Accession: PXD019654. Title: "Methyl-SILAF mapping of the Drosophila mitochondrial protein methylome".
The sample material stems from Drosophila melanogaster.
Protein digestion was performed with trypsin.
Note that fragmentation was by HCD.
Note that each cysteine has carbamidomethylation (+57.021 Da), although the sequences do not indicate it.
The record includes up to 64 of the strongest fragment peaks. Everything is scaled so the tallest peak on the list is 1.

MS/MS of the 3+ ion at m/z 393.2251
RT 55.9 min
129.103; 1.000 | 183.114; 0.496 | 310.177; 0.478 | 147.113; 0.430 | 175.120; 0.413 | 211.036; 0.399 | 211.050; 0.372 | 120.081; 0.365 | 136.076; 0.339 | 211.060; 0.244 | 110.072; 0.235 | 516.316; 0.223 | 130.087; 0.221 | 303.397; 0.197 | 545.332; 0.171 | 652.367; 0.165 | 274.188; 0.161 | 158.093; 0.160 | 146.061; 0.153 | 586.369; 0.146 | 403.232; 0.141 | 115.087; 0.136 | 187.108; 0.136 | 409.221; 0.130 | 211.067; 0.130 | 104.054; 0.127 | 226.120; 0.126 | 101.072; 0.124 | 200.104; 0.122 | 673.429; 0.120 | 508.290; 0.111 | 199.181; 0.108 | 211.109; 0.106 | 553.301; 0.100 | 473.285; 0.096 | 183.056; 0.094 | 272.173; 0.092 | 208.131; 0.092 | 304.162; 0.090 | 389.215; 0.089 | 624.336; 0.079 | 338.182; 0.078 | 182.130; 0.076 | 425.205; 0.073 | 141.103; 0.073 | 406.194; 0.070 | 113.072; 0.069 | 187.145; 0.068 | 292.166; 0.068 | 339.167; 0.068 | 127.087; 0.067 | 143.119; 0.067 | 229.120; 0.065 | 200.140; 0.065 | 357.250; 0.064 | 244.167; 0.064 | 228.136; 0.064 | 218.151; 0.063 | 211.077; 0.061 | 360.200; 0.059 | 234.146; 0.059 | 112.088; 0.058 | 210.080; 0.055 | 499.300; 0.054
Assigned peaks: 147.11 [y1 +K], 310.18 [y2 +Y], 425.21 [y3 +D], 553.30 [y4 +K], 652.37 [y5 +V], 228.14 [b2 +QV], 129.10 [y1-H2O], 130.09 [y1-NH3], 292.17 [y2-H2O], 403.23 [y7-NH3(2+)], 211.11 [b2-NH3], 338.18 [b3-H2O], 339.17 [b3-NH3], 409.22 [b4-H2O], 508.29 [b5-H2O], 101.07 [a1], 200.14 [a2], 136.08 [imm(Y)]
Top hit: QVQAVVKDYK
Probability correct: 99%
Modifications: none
Formula: C53H88N14O16
Theoretical neutral mass: 1176.6503 Da
Share of listed intensity explained: 37%
Cleavages seen: 6 of 9
Taxon: Drosophila melanogaster
Order taken from the database: Q1-V2, Q3-V5